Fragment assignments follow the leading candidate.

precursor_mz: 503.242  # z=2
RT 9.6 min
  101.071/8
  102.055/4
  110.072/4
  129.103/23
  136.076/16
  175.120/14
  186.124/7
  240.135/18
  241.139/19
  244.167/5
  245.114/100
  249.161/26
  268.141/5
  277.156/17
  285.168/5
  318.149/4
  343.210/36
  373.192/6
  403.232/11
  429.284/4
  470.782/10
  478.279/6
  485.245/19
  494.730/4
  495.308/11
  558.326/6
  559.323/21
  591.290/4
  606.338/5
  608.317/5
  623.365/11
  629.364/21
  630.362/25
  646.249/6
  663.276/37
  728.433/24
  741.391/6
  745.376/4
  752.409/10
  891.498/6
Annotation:
175.120 y(1) +R
343.210 y(3) +PA
663.276 b(5)
646.249 b(5)-NH3
494.730 precursor-NH3++
102.055 Imm-E
Suggested sequence: RFDEDPAR 0.90
Molecular formula: C42H64N14O15
Matched intensity: 18%
Bond coverage: 2 of 7
Source protein: Uncharacterized protein (DVU_1225, Q72CQ8)
Protein positions: 17-24
Taxon: Nitratidesulfovibrio vulgaris
Measured neutral mass: 1004.469 Da
Order not shown by the fragments: R1-D5, P6-A7
Further peaks fit a co-eluting peptide: LYVAEGKPK, 2+, precursor 502.80. Ions: y(2) 244.167, b(2) 277.156, y(4) 429.284, y(5) 558.326, y(6) 629.364, y(7) 728.433, y(8) 891.498

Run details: Species listed for the study: Nitratidesulfovibrio vulgaris str. Hildenborough and Methanococcus maripaludis S2. Sample details: material: whole cells; medium: CCMA medium, anaerobic, 37 °C; time: stationary phase. The peptides result from digestion with trypsin. Instrument used: Orbitrap Exploris 480. Fragmentation used: HCD.